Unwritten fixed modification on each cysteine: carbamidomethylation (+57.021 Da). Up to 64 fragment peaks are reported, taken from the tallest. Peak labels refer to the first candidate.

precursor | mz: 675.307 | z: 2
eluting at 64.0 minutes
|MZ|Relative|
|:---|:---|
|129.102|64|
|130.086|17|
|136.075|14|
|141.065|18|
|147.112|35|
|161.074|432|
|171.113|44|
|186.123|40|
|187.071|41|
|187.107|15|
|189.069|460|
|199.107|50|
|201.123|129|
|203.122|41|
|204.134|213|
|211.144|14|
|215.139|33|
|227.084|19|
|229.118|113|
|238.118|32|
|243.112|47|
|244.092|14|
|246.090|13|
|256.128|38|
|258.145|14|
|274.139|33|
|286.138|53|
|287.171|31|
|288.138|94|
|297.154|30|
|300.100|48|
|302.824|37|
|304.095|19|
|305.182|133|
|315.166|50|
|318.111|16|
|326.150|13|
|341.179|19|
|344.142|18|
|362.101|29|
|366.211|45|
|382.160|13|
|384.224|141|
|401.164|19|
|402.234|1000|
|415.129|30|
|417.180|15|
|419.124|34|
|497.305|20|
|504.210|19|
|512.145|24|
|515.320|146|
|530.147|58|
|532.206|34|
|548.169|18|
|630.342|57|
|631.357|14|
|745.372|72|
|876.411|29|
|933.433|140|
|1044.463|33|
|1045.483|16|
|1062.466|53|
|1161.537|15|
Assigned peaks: 147.112 (y1), 204.134 (y2), 305.182 (y3), 402.234 (y4), 515.320 (y5), 630.342 (y6), 745.372 (y7), 876.411 (y8), 933.433 (y9), 1062.466 (y10), 1161.537 (y11), 189.069 (b2), 288.138 (b3), 417.180 (b4), 129.102 (y1-H2O), 130.086 (y1-NH3), 186.123 (y2-H2O), 187.107 (y2-NH3), 287.171 (y3-H2O), 384.224 (y4-H2O), 497.305 (y5-H2O), 1044.463 (y10-H2O), 161.074 (a2), 171.113 (internal-PT-CO), 187.071 (internal-EG), 199.107 (internal-PT), 201.123 (internal-VE-CO), 211.144 (internal-LP), 229.118 (internal-VE), 238.118 (internal-PTG-H2O), 256.128 (internal-PTG), 286.138 (internal-VEG), 300.100 (internal-EGM-H2O), 304.095 (internal-GMD), 318.111 (internal-EGM), 344.142 (internal-DDL), 362.101 (internal-MDD), 419.124 (internal-GMDD)
Best candidate: GMVEGMDDLPTGK (0.99)
Cleavages seen: 11 of 12
From protein: Elongation factor G (fusA, B4EYV7)
Neutral mass: 1348.599 Da

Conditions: Species in the dataset: Candida albicans and Proteus mirabilis HI4320. Sample conditions: strain: HI4320; medium: KBM cell culture medium; treatment: none (unconditioned medium); time: 5 h. For digestion, trypsin was used. The mass spectrometer used for acquisition was Q Exactive HF.